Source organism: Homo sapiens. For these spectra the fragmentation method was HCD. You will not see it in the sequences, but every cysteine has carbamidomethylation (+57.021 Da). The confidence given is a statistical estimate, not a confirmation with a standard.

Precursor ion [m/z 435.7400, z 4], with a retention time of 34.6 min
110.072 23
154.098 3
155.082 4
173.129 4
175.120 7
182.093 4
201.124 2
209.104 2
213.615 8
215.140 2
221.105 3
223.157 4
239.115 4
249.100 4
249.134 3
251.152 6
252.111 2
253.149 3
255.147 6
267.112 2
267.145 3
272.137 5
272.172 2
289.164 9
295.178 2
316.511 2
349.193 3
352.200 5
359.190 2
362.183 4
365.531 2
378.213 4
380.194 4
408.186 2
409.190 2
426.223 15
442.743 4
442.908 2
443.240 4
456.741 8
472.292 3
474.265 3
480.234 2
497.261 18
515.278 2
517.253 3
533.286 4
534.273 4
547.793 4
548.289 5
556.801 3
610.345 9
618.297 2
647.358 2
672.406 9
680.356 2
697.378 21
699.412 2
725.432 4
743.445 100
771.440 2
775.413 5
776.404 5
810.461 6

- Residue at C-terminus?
  Arginine, symbol R.

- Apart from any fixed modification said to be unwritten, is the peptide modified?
  No modification to report.

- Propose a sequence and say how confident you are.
  QALTHLEHLSLAHNR
Confidence in the match: 99%

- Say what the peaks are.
  * 110.07 = immonium H
* 697.38 = y6
* 497.26 = y4
* 426.22 = y3
* 610.35 = y5
* 289.16 = y2
* 213.62 = y3++
* 456.74 = b8-H2O++
* 175.12 = y1
* 251.15 = internal-HL
* 810.46 = y7
* 352.20 = internal-LTH
* 272.14 = y2-NH3
* 775.41 = b7-H2O
* 776.40 = b7-NH3
* 380.19 = internal-HLE
* 173.13 = internal-LS-CO
* 362.18 = internal-HLE-H2O
* 533.29 = b5-H2O
* 239.12 = internal-TH
* 534.27 = b5-NH3
* 182.09 = b2-H2O
* 249.10 = internal-EH-H2O
* 223.16 = internal-HL-CO
* 474.27 = y8++
* 221.11 = internal-TH-H2O
* 249.13 = y4++
* 556.80 = b10-H2O++
* 267.15 = b5-H2O++
* 517.25 = internal-HLEH
* 349.19 = y6++
* 647.36 = b6-NH3
* 267.11 = internal-EH
* 201.12 = internal-LS
* 209.10 = internal-AH
* 316.51 = y8+++
* 680.36 = y6-NH3
* 442.91 = y11+++
* 295.18 = b3-H2O
* 480.23 = y4-NH3
* 215.14 = internal-LT
* 252.11 = internal-HN

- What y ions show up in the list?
  y1, y2, y3, y4, y5, y6, y7, y8 and y11.

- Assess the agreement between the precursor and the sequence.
  Against the calculated m/z of 435.7380, the error is +4.7 ppm.

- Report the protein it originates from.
  Transforming growth factor beta activator LRRC32 (LRRC32, Q14392), residues 94 to 108.

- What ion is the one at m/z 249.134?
  m/z: 249.134 | Ion: y4++ | Description: the last 4 residues (AHNR), charge 2+